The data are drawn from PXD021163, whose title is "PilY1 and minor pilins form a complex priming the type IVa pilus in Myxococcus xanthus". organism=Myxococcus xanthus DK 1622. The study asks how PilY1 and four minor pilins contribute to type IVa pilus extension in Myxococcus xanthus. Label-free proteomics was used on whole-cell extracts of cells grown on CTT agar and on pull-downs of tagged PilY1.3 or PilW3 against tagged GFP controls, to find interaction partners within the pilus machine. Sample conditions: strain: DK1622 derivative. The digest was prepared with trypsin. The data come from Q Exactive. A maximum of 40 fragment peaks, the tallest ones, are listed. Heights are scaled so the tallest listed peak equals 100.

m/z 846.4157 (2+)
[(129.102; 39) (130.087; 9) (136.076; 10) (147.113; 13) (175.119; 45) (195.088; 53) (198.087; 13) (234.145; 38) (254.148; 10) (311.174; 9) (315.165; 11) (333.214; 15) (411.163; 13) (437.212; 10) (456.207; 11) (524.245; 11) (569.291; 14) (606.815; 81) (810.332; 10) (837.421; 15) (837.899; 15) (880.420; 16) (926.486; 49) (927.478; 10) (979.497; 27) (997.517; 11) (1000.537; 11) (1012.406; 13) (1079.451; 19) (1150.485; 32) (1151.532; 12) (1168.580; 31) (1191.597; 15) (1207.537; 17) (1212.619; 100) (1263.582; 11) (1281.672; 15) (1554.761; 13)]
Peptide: HGSELGNAPAHALFDR, probability 99%
Formula: C73H110N24O23; Error: -0.4 ppm; Explained intensity: 36%; Taxon: Myxococcus xanthus; Observed mass: 1690.817 Da
Marked peaks:
* 175.12 = y1
* 437.21 = y3
* 926.49 = y8
* 997.52 = y9
* 1168.58 = y11
* 1281.67 = y12
* 1554.76 = y15
* 195.09 = b2
* 411.16 = b4
* 524.25 = b5
* 979.50 = y9-H2O
* 837.42 = precursor-H2O^2+
* 837.90 = precursor-NH3^2+